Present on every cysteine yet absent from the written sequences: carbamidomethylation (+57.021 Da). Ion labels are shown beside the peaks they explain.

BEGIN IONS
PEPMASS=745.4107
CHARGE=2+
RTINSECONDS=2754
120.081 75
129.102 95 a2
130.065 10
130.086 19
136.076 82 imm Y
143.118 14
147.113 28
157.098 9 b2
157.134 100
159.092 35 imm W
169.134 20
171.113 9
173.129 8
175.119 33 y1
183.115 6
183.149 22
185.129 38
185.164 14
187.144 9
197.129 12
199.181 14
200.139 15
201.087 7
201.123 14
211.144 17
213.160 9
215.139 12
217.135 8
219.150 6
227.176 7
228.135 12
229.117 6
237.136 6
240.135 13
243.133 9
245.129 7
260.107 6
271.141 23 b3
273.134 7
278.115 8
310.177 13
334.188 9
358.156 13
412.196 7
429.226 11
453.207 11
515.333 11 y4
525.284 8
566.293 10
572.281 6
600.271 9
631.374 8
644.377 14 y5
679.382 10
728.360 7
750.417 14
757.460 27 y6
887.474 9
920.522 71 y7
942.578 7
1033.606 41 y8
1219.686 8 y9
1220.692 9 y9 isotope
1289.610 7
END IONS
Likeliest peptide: VGNWLYLENLIR
Match probability: 99%
Precursor error: -1.4 ppm
Share of listed intensity explained: 39%
Bonds covered: 8 of 11
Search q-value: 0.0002
Residues the ladder does not order: V1-G2, N9-I11

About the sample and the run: Cleaved with trypsin. The measurements used Q Exactive HF as the mass spectrometer and HCD for fragmentation.